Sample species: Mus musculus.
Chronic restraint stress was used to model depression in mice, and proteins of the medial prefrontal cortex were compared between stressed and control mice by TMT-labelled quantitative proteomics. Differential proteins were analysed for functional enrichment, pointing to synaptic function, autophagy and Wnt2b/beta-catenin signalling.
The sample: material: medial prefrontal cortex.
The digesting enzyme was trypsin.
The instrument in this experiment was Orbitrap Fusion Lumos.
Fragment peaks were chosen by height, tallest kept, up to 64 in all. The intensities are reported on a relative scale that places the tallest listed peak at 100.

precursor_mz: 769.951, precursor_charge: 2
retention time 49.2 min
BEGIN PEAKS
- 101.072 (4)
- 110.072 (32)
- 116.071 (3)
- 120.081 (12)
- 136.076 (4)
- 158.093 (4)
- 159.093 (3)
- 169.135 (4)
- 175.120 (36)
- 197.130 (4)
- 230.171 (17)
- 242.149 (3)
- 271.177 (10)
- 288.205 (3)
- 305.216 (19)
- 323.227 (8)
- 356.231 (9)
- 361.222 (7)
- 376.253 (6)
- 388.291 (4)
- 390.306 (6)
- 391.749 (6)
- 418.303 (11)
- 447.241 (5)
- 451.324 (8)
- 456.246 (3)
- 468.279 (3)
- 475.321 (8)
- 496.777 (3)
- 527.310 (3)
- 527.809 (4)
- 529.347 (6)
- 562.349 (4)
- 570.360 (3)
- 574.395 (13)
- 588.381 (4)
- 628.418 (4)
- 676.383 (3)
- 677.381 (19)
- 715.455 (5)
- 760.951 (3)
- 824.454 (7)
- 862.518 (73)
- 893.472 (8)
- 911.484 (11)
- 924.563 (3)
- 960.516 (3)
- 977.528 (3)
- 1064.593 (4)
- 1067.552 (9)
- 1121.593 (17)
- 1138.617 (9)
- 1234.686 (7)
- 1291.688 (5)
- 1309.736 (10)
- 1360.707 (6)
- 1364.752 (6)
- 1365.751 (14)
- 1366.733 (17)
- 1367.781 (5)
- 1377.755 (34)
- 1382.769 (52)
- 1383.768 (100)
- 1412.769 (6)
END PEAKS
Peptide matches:
- (tmtpro)-LGSDFSVGAIIR - almost certain
Modified residues: a TMTpro tag on the N-terminus; Chemical formula: C63[13C]7H116N16[15N]2O20; Monoisotopic mass: 1537.8789 Da; Intensity explained: 42%; Backbone bonds with an ion: 11 of 11; From protein: CUB and Sushi multiple domains 2 (Csmd2, V9GX34); Protein's organism: Mus musculus; Precursor neutral mass: 1537.887 Da
Matched peaks: 175.120: y1+ | 288.205: y2+ | 529.347: y5+ | 628.418: y6+ | 715.455: y7+ | 862.518: y8+ | 977.528: y9+ | 1064.593: y10+ | 1121.593: y11+ | 418.303: b1+ | 475.321: b2+ | 562.349: b3+ | 677.381: b4+ | 824.454: b5+ | 911.484: b6+ | 1067.552: b8+ | 1138.617: b9+ | 1364.752: b11+ | 158.093: y1-NH3+ | 271.177: y2-NH3+ | 960.516: y9-NH3+ | 893.472: b6-H2O+ | 390.306: a1+ | 760.951: parent-H2O++ | 242.149: int. GAI | 120.081: Imm-F | 305.216: intact tag